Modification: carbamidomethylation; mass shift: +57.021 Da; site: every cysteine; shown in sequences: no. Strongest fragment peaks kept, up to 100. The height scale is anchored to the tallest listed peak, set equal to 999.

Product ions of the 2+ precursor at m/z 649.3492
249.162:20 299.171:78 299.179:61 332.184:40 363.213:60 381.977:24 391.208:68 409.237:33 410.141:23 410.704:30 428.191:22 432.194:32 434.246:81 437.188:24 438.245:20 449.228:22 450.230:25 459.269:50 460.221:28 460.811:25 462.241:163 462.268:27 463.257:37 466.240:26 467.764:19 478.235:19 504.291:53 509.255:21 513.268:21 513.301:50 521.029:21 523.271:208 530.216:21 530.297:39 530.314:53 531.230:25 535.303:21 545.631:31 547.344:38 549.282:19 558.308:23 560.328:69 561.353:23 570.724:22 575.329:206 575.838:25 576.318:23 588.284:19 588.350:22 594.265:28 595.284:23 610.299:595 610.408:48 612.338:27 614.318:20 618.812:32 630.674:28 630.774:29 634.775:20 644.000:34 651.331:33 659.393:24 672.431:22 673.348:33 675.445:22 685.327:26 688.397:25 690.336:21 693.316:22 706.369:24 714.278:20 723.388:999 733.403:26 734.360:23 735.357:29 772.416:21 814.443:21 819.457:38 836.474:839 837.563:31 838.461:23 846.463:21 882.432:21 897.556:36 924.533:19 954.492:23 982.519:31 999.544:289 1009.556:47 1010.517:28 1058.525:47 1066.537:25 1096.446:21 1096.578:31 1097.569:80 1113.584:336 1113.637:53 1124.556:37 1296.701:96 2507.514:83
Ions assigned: 462.241 (y_3); 575.329 (y_4); 723.388 (b_6); 836.474 (b_7)
Possible peptides:
  TRSYSKLEWK (70%)
  other (30%)

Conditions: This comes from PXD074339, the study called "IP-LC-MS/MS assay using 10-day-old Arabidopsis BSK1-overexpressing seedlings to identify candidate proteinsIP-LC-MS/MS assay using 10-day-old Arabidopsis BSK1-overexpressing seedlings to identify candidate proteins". This sample is of Arabidopsis thaliana origin. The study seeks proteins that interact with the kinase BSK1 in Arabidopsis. Sample conditions: material: seedlings; time: 10 days; extract: anti-GFP immunoprecipitation. Proteolysis was carried out with trypsin. The instrument was timsTOF Pro, and the fragmentation method was CID.